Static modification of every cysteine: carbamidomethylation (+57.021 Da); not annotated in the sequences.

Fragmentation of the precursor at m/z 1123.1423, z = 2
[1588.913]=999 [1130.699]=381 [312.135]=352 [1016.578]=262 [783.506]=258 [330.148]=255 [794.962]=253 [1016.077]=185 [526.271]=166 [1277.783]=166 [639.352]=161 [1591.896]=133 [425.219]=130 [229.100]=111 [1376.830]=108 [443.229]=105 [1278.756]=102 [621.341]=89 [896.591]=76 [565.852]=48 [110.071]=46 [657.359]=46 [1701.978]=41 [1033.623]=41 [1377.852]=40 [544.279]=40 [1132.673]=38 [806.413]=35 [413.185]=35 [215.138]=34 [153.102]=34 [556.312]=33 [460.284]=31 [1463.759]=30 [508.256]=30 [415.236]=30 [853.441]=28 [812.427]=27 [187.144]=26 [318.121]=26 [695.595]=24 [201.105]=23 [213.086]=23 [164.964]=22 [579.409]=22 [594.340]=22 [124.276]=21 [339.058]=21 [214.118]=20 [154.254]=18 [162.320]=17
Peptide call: LTPMTIPDVFPHLPLIAITR (0.99)
Chemical formula: C106H173N25O26S
Theoretical neutral mass: 2244.2704 Da
Bonds covered: 10 of 19
From protein: Lon protease homolog, mitochondrial (LONP1, P36776)
Location: 112-131
Protein's organism: Homo sapiens
Observed mass: 2244.270 Da
Matched peaks: 1588.913 [y14+] | 1130.699 [y10+] | 312.135 [int(TPM-H2O)] | 1016.578 [y18++ isotope] | 783.506 [y7+] | 330.148 [int(TPM)] | 794.962 [y14++] | 1016.077 [y18++] | 526.271 [b5-H2O+] | 1277.783 [y11+] | 639.352 [b6-H2O+] | 425.219 [b4-H2O+] | 229.100 [int(PM)] | 1376.830 [y12+] | 443.229 [b4+] | 896.591 [y8+] | 565.852 [y10++] | 110.071 [Imm-H] | 657.359 [b6+] | 1701.978 [y15+] | 544.279 [b5+] | 215.138 [b2+] | 460.284 [y4+] | 415.236 [a4+] | 187.144 [a2+] | 201.105 [int(PM-CO)] | 213.086 [int(PD)]

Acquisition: The sample was obtained from Homo sapiens. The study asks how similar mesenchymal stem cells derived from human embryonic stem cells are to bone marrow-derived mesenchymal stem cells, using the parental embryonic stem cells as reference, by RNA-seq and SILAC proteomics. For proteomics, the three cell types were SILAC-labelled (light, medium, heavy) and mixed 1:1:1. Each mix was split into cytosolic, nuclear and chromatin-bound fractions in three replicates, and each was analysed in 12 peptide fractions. The experiment used HCD for fragmentation.